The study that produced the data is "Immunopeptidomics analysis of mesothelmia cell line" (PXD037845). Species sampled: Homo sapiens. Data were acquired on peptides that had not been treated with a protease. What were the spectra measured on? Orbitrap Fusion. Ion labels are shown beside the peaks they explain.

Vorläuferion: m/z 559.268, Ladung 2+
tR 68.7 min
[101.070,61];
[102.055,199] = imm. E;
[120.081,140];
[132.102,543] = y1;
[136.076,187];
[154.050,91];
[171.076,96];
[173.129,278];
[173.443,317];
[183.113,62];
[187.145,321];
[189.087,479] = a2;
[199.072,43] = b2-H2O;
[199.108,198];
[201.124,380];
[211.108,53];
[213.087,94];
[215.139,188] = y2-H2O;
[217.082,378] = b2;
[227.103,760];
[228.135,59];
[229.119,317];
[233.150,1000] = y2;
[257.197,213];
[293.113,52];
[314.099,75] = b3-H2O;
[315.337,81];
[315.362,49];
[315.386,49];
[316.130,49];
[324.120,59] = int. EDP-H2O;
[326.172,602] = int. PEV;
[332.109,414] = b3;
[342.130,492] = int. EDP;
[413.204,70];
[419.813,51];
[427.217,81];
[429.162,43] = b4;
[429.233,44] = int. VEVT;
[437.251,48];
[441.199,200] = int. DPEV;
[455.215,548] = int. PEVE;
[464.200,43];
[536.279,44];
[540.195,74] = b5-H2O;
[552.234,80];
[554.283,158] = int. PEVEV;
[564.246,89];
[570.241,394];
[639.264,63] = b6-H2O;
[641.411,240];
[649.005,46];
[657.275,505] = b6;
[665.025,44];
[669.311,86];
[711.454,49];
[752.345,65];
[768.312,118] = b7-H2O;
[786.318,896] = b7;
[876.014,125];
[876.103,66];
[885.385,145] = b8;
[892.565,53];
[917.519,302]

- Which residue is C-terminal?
  That is leucine or isoleucine (L/I).

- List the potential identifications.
  SEDPEVEVTI (prob. 0.99)

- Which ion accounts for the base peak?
  The ion at m/z 233.150 is y2, corresponding to the last 2 residues (TI), charge 1+.

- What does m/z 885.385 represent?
  The ion b8 accounts for m/z 885.385: the first 8 residues (SEDPEVEV), charge 1+.

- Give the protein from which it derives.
  General transcription factor II-I (GTF2I, P78347), residues 304 to 313.